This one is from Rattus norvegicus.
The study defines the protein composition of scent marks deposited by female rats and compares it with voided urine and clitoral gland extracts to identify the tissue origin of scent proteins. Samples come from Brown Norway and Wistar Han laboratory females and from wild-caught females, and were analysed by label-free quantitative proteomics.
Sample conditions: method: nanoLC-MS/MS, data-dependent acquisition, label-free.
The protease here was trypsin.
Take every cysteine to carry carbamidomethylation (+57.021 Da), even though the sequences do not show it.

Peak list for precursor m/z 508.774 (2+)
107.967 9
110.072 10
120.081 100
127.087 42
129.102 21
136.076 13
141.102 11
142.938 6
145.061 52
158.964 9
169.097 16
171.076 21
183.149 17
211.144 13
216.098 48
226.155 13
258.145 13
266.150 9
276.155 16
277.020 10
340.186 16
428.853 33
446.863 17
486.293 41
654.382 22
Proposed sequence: SGAFPAPIEK (99%)
Mods: none
Molecular formula: C47H73N11O14
Theoretical neutral mass: 1015.5338 Da
Intensity explained: 68%
Backbone bonds with an ion: 5 of 9
Observed mass: 1015.533 Da
Cleavage: one end was not made by the enzyme
Annotated peaks:
- imm(F), 120.081
- b(2), 145.061
- b(3), 216.098
- y(4), 486.293
- y(6), 654.382
- y(1)-H2O, 129.102
- int. PI-CO, 183.149
- y(2), 276.155
- int. PA, 169.097
- int. PIE, 340.186
- int. PI, 211.144
- y(2)-H2O, 258.145
- int. PA-CO, 141.102
- int. PAP, 266.150